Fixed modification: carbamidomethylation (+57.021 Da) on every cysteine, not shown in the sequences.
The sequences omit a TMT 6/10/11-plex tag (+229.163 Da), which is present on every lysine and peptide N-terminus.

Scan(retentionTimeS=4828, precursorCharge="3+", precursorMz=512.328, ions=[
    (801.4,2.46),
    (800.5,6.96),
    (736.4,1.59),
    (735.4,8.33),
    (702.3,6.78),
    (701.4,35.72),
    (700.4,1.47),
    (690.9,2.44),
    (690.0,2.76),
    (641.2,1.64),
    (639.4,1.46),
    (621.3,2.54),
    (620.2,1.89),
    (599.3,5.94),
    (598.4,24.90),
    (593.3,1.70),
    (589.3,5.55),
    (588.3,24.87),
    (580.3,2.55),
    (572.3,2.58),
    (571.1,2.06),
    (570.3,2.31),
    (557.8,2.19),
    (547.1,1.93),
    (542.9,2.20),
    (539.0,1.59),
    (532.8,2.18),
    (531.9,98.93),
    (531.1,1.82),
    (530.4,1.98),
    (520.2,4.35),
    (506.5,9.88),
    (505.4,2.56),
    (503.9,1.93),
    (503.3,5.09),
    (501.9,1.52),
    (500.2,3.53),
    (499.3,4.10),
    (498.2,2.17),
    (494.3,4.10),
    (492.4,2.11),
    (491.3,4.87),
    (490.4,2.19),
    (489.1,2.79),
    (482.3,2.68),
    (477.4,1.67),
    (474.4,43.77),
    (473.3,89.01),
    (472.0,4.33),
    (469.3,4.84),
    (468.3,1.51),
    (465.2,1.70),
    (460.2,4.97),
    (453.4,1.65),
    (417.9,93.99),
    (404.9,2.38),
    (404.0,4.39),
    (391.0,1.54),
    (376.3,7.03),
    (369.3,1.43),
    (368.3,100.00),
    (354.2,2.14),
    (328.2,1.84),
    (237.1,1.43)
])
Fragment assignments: y1 +K (376.3); y2 +P (473.3); y3 +D (588.3); y4 +I (701.4); y5 +V (800.5); y6++ +H (469.3); b3 +GVI (499.3); b4 +V (598.4); b5 +H (735.4); b5++ (368.3); b6++ +V (417.9); b8++ +ID (531.9); y3-H2O (570.3); p-H2O+++ (506.5); y3 13C (589.3); b4 13C (599.3); y4 13C (702.3); b5 13C (736.4); y5 13C (801.4)
What it could be:
  GVIVHVIDPK, 99%
Mods: only the fixed ones
Taxon: Homo sapiens
Residues whose order the peaks leave open: G1-I3

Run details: Taxon: Homo sapiens. For digestion, trypsin was used. Instrument: Orbitrap Fusion; fragmentation: CID. Expect fragment mass errors of up to 0.5 m/z.